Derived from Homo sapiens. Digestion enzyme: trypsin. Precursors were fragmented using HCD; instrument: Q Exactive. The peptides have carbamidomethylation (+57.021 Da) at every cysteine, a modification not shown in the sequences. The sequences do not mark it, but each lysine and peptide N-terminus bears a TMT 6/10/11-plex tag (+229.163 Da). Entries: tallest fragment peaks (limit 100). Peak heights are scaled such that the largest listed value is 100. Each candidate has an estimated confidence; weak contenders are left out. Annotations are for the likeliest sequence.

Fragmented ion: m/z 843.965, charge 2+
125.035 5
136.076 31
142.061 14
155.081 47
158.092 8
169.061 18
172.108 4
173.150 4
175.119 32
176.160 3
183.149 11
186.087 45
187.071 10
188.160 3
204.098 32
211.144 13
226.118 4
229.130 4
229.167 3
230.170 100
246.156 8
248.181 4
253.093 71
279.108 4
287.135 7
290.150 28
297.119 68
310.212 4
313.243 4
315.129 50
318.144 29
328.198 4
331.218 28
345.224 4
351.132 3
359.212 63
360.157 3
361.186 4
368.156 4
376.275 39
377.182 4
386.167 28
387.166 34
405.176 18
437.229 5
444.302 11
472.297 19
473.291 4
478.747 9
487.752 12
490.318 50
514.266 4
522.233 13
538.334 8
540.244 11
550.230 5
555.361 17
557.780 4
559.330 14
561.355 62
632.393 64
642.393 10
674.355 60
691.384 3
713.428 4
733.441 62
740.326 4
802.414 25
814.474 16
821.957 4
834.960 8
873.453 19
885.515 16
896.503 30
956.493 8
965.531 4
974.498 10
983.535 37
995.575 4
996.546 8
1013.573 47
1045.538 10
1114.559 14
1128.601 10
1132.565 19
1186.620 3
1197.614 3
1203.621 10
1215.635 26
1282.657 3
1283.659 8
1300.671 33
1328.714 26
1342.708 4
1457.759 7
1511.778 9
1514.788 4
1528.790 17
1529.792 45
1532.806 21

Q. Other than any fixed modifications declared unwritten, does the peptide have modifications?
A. Modifications to report: none.

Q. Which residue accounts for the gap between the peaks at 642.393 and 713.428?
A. The match is alanine (A): gap 71.035, residue mass 71.037.

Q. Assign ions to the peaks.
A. 175.119 (y1) | 246.156 (y2) | 345.224 (y3) | 555.361 (y5) | 642.393 (y6) | 713.428 (y7) | 814.474 (y8) | 885.515 (y9) | 1013.573 (y10) | 1128.601 (y11) | 1215.635 (y12) | 1328.714 (y13) | 359.212 (b1) | 472.297 (b2) | 559.330 (b3) | 674.355 (b4) | 802.414 (b5) | 873.453 (b6) | 974.498 (b7) | 1045.538 (b8) | 1132.565 (b9) | 1342.708 (b11) | 158.092 (y1-NH3) | 229.130 (y2-NH3) | 328.198 (y3-NH3) | 538.334 (y5-NH3) | 996.546 (y10-NH3) | 1197.614 (y12-H2O) | 956.493 (b7-H2O) | 1114.559 (b9-H2O) | 331.218 (a1) | 444.302 (a2) | 834.960 (precursor-H2O++) | 310.212 (int(PIV)) | 315.129 (int(DQA)) | 230.170 (cleaved tag)

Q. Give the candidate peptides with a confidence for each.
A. {"ELSDQATASPIVAR": "99%"}